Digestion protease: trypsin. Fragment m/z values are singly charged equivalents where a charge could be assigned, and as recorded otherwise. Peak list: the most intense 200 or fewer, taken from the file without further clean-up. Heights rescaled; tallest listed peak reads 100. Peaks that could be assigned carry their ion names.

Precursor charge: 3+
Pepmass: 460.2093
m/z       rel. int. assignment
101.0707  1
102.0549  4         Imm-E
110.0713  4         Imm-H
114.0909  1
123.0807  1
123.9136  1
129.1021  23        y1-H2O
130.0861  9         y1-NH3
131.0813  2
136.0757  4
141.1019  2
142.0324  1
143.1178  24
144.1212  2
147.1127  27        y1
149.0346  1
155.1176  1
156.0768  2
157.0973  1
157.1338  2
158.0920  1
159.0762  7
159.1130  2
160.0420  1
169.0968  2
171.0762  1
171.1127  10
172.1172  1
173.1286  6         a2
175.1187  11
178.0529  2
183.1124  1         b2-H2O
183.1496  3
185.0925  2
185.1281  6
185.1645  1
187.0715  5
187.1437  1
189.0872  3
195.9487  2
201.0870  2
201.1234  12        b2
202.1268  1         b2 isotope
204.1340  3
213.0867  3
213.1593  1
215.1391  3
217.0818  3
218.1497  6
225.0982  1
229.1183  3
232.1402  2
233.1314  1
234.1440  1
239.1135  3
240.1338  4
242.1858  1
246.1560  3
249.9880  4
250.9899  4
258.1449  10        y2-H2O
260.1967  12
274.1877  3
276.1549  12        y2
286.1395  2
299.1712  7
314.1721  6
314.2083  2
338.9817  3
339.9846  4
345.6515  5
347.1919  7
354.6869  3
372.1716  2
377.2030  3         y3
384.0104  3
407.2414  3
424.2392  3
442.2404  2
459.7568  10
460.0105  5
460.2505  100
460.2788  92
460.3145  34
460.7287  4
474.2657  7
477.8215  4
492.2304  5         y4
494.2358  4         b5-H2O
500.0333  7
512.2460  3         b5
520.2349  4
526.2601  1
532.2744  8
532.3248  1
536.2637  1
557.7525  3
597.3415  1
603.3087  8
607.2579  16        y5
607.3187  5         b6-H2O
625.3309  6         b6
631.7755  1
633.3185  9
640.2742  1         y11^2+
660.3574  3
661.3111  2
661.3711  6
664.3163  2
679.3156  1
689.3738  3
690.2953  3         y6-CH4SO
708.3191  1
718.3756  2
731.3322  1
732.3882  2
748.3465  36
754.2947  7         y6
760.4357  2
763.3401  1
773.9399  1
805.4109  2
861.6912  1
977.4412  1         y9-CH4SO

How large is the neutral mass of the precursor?
1377.606 Da, where the mass equals 3 times (m/z − 1.00728).

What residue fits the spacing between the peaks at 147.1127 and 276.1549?
A residue mass of 129.0426, that of glutamate (E), matches the observed gap of 129.0422.

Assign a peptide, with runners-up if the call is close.
VTHSSLM[+15.9949]DDTEK (0.99)

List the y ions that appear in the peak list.
y1, y2, y3, y4, y5, y6 and y11.

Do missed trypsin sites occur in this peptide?
Count: 0.

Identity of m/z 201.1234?
m/z 201.1234: b2, the first 2 residues (VT), charge 1+.

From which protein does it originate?
FACT complex subunit (LOC104232678, A0A1U7X3H4, Nicotiana sylvestris), residues 235 to 246; number of other genes with the same peptide: 4.